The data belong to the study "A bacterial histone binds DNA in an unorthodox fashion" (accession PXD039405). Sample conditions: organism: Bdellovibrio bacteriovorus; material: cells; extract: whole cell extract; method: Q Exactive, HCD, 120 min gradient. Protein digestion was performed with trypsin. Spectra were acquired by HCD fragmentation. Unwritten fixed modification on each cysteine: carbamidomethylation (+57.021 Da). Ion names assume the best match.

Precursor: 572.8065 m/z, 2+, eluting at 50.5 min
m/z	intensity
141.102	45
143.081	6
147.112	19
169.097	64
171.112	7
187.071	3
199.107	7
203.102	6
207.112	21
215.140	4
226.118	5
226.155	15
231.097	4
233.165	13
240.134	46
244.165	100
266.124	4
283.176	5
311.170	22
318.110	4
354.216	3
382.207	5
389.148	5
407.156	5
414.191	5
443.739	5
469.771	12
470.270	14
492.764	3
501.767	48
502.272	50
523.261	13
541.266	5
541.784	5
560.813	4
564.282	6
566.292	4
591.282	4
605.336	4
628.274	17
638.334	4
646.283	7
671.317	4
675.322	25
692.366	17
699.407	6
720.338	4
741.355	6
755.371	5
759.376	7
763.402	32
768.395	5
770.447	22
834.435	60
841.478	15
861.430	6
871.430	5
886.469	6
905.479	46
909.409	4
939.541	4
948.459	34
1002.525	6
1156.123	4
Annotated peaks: 244.165 y2, 169.097 int. AP, 834.435 y8, 502.272 y10++ 13C, 501.767 y10++, 240.134 b3, 905.479 y9, 141.102 int. AP-CO, 763.402 y7, 311.170 b4, 147.112 y1, 692.366 y6, 841.478 y9-CH4SO, 226.155 y2-H2O, 470.270 y10-CH4SO++ 13C, 469.771 y10-CH4SO++, 143.081 b2, 1002.525 y10, 699.407 y7-CH4SO, 382.207 b5, 407.156 int. ASM[Oxidation]T, 283.176 a4, 215.140 int. TI, 605.336 y5, 492.764 y10-H2O++
Putative peptide: AAPAAASM[Oxidation]TIPK
ID confidence: 99%
Other possibilities: none found
PTMs: oxidation on M8
Molecular formula: C49H85N13O16S
Mass error: +2.3 ppm
Backbone bonds with an ion: 8 of 11
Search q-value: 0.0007
Source protein: Dihydrolipoamide acetyltransferase component of pyruvate dehydrogenase complex (pdhC, Q6MPR6)
Order taken from the database: M8-I10